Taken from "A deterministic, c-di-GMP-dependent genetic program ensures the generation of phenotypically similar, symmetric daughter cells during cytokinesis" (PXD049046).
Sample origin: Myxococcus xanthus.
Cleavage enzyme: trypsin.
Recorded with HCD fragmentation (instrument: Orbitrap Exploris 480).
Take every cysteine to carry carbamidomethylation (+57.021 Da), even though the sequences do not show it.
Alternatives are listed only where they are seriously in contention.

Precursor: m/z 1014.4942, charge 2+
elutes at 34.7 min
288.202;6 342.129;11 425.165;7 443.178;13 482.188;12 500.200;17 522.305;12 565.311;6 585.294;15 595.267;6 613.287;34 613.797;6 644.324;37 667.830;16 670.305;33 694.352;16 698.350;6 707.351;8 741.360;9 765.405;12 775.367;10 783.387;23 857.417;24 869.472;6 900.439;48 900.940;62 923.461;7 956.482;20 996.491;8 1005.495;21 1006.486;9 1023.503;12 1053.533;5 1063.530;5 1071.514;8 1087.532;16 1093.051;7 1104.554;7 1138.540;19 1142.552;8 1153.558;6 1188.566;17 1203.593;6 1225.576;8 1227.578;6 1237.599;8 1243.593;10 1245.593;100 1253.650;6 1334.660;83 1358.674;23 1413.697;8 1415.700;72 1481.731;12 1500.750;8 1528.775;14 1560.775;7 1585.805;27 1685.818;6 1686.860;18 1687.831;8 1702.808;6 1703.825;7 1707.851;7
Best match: DPETGLGIGTMVYGDFSIR (secure, 99%)
Theoretical neutral mass: 2026.9670 Da
Mass error: +3.4 ppm
Backbone bonds with an ion: 13 of 18
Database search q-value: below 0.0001
Measured neutral mass: 2026.974 Da
Order not shown by the fragments: D1-E3, G14-D15, F16-S17, I18-R19
Peak annotations: 288.20 is y2, 342.13 is b3, 425.17 is b4-H2O, 443.18 is b4, 482.19 is b5-H2O, 500.20 is b5, 522.31 is y4, 595.27 is b6-H2O, 613.29 is b6, 670.31 is b7, 694.35 is y6, 783.39 is b8, 857.42 is y7, 923.46 is b10-H2O, 956.48 is y8, 1005.50 is precursor-H2O 2+, 1087.53 is y9, 1153.56 is b12-H2O, 1188.57 is y10, 1227.58 is y11-H2O, 1245.59 is y11, 1358.67 is y12, 1415.70 is y13, 1528.78 is y14, 1585.81 is y15, 1686.86 is y16